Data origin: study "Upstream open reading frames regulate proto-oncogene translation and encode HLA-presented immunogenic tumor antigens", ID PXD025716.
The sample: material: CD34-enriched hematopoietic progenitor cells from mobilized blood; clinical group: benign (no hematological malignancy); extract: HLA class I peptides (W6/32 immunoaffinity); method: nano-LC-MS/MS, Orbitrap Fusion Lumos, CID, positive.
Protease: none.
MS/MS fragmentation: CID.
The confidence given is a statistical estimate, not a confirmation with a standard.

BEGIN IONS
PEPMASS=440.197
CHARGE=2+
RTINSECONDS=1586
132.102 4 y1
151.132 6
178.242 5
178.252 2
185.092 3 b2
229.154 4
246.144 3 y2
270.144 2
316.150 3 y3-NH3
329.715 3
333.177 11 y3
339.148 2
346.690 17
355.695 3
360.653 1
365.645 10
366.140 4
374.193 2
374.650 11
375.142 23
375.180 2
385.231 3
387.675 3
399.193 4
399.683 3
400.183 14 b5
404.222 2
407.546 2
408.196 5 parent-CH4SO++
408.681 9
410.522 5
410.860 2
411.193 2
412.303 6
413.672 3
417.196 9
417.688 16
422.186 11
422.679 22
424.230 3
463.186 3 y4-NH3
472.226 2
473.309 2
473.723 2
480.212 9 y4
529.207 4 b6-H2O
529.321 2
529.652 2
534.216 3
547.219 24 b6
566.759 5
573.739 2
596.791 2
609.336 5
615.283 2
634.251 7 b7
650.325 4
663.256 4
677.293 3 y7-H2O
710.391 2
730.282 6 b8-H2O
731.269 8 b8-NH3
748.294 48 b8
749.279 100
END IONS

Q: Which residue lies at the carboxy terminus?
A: L/I, leucine or isoleucine.

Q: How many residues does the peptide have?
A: A total of 9 residues.

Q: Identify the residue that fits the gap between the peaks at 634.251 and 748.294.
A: The spacing comes out at 114.043. That corresponds to asparagine (N), residue mass 114.043.

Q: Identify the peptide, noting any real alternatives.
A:
#1 SPSGAM(+15.99)SNL - 99%

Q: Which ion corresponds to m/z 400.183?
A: Peak m/z 400.183 -> b5: the first 5 residues (SPSGA), charge 1+.

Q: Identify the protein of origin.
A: AT-rich interactive domain-containing protein 1B (ARID1B, Q8NFD5), residues 1383 to 1391.

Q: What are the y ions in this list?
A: y1, y2, y3 and y4.

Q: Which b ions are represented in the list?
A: b2, b5, b6, b7 and b8.